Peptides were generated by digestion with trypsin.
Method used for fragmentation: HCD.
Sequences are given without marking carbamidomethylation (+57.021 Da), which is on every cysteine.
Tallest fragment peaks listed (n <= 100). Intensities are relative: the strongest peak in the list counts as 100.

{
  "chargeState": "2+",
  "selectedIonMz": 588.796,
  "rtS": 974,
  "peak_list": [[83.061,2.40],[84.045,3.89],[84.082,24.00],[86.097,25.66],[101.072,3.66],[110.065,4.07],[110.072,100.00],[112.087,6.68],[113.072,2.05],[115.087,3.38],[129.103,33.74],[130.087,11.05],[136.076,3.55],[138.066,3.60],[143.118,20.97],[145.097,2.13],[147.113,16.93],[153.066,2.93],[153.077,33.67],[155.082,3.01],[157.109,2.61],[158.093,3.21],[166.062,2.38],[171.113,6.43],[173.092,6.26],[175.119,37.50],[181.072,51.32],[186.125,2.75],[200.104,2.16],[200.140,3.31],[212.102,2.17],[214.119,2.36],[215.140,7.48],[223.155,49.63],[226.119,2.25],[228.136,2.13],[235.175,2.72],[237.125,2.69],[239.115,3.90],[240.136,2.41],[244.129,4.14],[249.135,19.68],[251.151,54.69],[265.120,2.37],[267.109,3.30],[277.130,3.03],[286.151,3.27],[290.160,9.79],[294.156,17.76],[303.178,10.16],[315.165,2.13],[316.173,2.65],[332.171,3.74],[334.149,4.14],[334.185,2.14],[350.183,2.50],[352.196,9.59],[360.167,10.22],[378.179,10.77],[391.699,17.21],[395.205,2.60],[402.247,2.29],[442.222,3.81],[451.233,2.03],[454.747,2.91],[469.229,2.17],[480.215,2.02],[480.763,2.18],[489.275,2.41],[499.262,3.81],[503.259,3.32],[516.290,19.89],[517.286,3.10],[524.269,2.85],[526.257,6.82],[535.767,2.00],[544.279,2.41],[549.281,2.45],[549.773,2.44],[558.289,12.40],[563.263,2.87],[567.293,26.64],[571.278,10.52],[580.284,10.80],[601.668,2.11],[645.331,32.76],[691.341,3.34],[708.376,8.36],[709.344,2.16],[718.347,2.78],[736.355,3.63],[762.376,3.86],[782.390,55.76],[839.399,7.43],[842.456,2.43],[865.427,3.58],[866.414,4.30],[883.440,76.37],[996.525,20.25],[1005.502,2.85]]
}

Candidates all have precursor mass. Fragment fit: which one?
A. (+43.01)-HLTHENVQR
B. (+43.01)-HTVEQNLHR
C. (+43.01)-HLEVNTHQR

A, which is (+43.01)-HLTHENVQR. The b and y ions that match come to 13 for A, 5 for B and 7 for C.

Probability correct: 99%
What each peak is:
- 175.12: y1
- 303.18: y2
- 402.25: y3
- 516.29: y4
- 645.33: y5
- 782.39: y6
- 391.70: y6 2+
- 883.44: y7
- 442.22: y7 2+
- 996.53: y8
- 181.07: b1
- 294.16: b2
- 395.21: b3
- 157.11: y1-H2O
- 158.09: y1-NH3
- 286.15: y2-NH3
- 499.26: y4-NH3
- 865.43: y7-H2O
- 866.41: y7-NH3
- 153.08: a1
- 580.28: precursor-NH3 2+
- 186.13: internal NV-CO
- 200.14: internal VQ-CO
- 214.12: internal NV
- 215.14: internal LT
- 228.14: internal VQ
- 239.12: internal TH
- 267.11: internal HE
- 334.19: internal LTH-H2O
- 352.20: internal LTH
- 84.05: immonium E-H2O
- 86.10: immonium L/I
- 101.07: immonium Q
- 110.07: immonium H
- 112.09: immonium R-NH3